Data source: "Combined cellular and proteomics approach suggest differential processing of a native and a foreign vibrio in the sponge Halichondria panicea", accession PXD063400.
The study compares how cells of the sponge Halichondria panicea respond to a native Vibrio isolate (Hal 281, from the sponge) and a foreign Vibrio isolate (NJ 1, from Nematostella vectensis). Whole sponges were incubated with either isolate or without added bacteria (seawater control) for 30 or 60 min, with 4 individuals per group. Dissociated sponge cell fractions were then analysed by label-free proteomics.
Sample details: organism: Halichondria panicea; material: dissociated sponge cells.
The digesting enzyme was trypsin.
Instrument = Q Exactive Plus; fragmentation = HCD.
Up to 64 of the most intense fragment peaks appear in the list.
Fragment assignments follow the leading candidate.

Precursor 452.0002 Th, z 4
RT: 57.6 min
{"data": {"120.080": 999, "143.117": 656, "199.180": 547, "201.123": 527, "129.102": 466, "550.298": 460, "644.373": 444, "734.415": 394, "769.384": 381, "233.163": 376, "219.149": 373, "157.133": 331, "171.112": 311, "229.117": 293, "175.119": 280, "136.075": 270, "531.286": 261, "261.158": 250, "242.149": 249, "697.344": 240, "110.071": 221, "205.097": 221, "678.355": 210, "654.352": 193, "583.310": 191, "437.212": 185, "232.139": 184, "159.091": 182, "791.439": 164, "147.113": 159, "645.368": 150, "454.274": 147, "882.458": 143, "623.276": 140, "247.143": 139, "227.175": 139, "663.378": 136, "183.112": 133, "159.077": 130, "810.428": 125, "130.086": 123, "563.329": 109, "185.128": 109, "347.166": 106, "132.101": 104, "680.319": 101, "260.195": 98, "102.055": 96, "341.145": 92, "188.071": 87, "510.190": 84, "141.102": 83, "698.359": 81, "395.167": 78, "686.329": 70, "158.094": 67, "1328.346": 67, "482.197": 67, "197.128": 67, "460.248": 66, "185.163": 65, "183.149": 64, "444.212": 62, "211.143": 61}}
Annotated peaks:
immonium E	102.06
immonium H	110.07
y1-H2O	129.10
y1-NH3	130.09
y1	147.11
a2	201.12
b2	229.12
y2	260.20
int PEN	341.15
int EAGH	395.17
b4	454.27
b5	583.31
y6	654.35
b6-NH3	680.32
b6	697.34
y7	769.38
b7	810.43
y8	882.46
Suggested sequence: DLKPENILLDEAGHIK 0.99
Monoisotopic mass: 1803.9731 Da; Share of listed intensity explained: 27%; Residues whose order the peaks leave open: D1-L2, K3-P4, E11-H14